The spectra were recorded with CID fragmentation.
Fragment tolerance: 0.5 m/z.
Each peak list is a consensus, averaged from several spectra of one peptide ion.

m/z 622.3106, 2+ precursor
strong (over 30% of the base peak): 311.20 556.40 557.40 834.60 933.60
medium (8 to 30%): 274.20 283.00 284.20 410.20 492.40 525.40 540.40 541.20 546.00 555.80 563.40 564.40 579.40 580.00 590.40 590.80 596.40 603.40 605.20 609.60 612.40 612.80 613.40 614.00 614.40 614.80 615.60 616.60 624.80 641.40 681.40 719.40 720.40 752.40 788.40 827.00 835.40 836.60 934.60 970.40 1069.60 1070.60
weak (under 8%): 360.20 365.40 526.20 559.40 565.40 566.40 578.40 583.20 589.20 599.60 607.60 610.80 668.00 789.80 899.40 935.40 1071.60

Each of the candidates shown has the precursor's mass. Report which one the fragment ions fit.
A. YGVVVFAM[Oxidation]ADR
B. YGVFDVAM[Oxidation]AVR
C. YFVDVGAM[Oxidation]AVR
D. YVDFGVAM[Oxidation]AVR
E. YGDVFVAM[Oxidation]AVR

Chosen: C (YFVDVGAM[Oxidation]AVR). Ion matches (b and y): 3 for A, 9 for B, 17 for C, 12 for D and 9 for E.

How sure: very high
Fragment annotation:
mz,ion
274.20,y2
492.40,y4
563.40,y5
719.40,y7
360.20,y7++
834.60,y8
933.60,y9
311.20,b2
410.20,b3
525.40,b4
681.40,b6
752.40,b7
899.40,b8
970.40,b9
1069.60,b10
603.40,y6-NH3
613.40,parent-H2O++
720.40,y7 isotope
835.40,y8 isotope
934.60,y9 isotope
1070.60,b10 isotope